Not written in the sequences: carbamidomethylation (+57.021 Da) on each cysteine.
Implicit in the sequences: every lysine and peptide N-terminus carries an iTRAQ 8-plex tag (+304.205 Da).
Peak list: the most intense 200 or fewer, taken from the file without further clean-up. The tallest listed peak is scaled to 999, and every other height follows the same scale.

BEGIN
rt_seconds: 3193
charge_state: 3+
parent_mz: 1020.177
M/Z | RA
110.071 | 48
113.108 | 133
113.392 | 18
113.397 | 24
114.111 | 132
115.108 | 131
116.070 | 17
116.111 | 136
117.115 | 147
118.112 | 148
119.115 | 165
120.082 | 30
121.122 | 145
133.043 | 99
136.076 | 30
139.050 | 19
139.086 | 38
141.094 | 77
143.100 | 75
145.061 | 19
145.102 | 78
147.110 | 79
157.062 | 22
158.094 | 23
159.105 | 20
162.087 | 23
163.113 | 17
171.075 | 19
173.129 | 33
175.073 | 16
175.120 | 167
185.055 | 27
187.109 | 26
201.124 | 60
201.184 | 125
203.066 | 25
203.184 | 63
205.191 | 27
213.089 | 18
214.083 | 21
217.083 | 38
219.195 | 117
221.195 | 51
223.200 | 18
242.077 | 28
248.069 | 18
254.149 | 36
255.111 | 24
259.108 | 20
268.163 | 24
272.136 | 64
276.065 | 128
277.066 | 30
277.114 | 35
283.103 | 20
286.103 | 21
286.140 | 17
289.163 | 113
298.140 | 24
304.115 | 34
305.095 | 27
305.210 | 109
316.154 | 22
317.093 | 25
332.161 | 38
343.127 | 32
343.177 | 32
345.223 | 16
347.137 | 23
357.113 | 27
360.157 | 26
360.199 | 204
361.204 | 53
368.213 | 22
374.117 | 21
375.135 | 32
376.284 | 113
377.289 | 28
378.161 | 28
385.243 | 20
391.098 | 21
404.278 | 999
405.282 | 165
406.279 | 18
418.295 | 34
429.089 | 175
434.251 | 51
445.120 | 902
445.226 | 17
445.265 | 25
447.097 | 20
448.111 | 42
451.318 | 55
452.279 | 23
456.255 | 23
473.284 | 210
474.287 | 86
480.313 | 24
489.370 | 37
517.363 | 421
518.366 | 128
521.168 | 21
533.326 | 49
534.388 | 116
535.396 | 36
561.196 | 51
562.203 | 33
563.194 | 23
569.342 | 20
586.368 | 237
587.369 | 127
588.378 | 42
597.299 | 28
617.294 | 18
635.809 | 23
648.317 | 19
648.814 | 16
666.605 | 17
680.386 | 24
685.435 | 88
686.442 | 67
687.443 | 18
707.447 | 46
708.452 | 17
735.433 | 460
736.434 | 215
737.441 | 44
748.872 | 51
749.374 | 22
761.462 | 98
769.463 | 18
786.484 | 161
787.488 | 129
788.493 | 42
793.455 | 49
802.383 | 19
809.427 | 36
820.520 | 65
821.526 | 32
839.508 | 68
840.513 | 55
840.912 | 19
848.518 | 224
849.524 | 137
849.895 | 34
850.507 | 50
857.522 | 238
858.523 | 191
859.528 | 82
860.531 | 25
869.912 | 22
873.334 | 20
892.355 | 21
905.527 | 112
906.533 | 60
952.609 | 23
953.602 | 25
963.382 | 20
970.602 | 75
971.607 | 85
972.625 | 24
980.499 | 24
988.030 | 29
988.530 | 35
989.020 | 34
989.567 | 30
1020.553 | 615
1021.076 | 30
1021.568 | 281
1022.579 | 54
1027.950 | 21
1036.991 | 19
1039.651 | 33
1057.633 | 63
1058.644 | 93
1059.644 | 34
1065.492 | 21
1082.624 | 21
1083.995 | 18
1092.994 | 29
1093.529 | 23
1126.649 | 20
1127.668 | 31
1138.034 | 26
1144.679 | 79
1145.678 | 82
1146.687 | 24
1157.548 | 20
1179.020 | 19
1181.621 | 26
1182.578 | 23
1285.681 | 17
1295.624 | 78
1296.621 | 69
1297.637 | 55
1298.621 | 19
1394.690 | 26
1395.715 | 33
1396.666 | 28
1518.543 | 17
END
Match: VLW[Dioxidation]LGDCDVTDSGCSSLATVLLANR
Conf.: 90%
Molecular formula: C122[13C]7H212N35[15N]O45S2
Calculated mass: 3057.5054 Da
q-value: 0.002
From protein: Ribonuclease inhibitor (Rnh1, P29315)
Protein positions: 369-393
Assignments: 175.120 (y(1)) | 289.163 (y(2)) | 360.199 (y(3)) | 473.284 (y(4)) | 586.368 (y(5)) | 685.435 (y(6)) | 786.484 (y(7)) | 857.522 (y(8)) | 970.602 (y(9)) | 1057.633 (y(10)) | 1144.679 (y(11)) | 404.278 (b(1)) | 517.363 (b(2)) | 735.433 (b(3)) | 848.518 (b(4)) | 905.527 (b(5)) | 1295.624 (b(8)) | 1394.690 (b(9)) | 158.094 (y(1)-NH3) | 272.136 (y(2)-NH3) | 343.177 (y(3)-NH3) | 456.255 (y(4)-NH3) | 569.342 (y(5)-NH3) | 769.463 (y(7)-NH3) | 839.508 (y(8)-H2O) | 1126.649 (y(11)-H2O) | 376.284 (a(1)) | 489.370 (a(2)) | 707.447 (a(3)) | 820.520 (a(4)) | 145.061 (SG internal) | 157.062 (SS-H2O internal) | 173.129 (VT-CO internal) | 175.073 (SS internal) | 185.055 (DS-H2O internal) | 201.124 (VT internal) | 203.066 (DS internal) | 217.083 (TD internal) | 248.069 (CS internal) | 276.065 (DC internal) | 286.103 (TDS-H2O internal) | 286.140 (LGD internal) | 298.140 (DVT-H2O internal) | 304.115 (TDS internal) | 305.095 (SGC internal) | 316.154 (DVT internal) | 332.161 (LW[Dioxidation] internal) | 375.135 (CDV internal) | 385.243 (LATV internal) | 391.098 (DCD internal) | 448.111 (GDCD internal) | 133.043 (imm C(cam)) | 305.210 (whole tag) | 113.108 (reporter) | 114.111 (reporter) | 115.108 (reporter) | 116.111 (reporter) | 117.115 (reporter) | 118.112 (reporter) | 119.115 (reporter) | 121.122 (reporter) | 277.066 (DC internal+i) | 361.204 (y(3)+i) | 377.289 (a(1)+i) | 405.282 (b(1)+i) | 406.279 (b(1)+2i) | 474.287 (y(4)+i) | 518.366 (b(2)+i) | 587.369 (y(5)+i) | 588.378 (y(5)+2i) | 686.442 (y(6)+i) | 687.443 (y(6)+2i) | 708.452 (a(3)+i) | 736.434 (b(3)+i) | 737.441 (b(3)+2i) | 787.488 (y(7)+i) | 788.493 (y(7)+2i) | 821.526 (a(4)+i) | 840.513 (y(8)-H2O+i) | 849.524 (b(4)+i) | 858.523 (y(8)+i) | 859.528 (y(8)+2i) | 860.531 (y(8)+3i) | 906.533 (b(5)+i) | 971.607 (y(9)+i) | 972.625 (y(9)+2i) | 1145.678 (y(11)+i) | 1146.687 (y(11)+2i) | 1296.621 (b(8)+i) | 1297.637 (b(8)+2i) | 1298.621 (b(8)+3i) | 1395.715 (b(9)+i)

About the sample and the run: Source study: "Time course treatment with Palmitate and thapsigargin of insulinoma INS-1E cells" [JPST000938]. The analysed material came from Rattus rattus. The sample: material: INS-1E insulinoma cells; strain: INS-1E. Peptides were generated by digestion with trypsin. Mass spectrometer LTQ Orbitrap Velos, fragmentation HCD.